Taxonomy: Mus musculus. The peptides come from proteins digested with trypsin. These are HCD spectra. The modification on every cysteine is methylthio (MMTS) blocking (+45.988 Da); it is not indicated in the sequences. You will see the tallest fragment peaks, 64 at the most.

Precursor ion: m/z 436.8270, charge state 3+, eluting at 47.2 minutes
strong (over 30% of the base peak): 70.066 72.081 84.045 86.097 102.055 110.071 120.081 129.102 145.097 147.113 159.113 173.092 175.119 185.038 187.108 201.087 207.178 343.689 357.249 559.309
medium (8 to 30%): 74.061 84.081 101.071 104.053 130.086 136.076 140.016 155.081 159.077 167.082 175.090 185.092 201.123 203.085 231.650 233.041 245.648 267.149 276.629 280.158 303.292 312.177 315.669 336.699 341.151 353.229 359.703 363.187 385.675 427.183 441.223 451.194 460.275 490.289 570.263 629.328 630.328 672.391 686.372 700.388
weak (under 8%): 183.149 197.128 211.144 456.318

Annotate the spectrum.
84.045 is imm(E-H2O); 102.055 is a1; 104.053 is imm(M); 110.071 is imm(H); 175.119 is y1; 276.629 is y4-H2O²⁺; 312.177 is y2; 341.151 is y5-H2O²⁺; 385.675 is y6²⁺; 441.223 is y3; 451.194 is y7²⁺; 570.263 is y4

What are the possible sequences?
1. ECEMAEEEHR (99%)

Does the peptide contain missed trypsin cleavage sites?
No missed cleavages.

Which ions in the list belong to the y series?
y1, y2, y3, y4, y6 and y7.